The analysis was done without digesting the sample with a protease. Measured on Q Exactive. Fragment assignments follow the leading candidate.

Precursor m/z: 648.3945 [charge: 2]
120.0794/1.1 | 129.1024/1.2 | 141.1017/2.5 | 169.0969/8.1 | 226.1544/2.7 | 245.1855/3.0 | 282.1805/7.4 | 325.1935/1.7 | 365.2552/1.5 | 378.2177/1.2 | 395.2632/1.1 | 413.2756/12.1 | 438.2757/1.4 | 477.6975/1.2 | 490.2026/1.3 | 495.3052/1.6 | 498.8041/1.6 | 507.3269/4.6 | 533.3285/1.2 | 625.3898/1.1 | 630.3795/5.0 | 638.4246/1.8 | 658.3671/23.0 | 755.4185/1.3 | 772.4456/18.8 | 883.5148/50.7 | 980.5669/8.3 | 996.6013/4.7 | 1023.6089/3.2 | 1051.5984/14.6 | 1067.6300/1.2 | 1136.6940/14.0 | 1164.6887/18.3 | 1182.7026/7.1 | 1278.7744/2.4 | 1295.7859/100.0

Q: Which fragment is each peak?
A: 1295.79: prec, 883.51: b8, 658.37: b6, 1164.69: b11, 1051.60: b10, 1136.69: a11, 413.28: y4, 980.57: b9, 169.10: b2, 282.18: int(PAL), 507.33: int(PKPAL), 1023.61: a10, 245.19: y2, 226.15: int(PK), 141.10: a2, 638.42: y6, 495.31: b5, 755.42: b7, 378.22: b7 2+, 395.26: y4-H2O

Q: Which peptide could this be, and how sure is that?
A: APRIGYPKPALL (0.99)

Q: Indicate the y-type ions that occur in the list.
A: y2, y4 and y6.

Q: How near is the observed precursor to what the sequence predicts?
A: With a calculated m/z of 648.3953, the error comes to -1.3 ppm.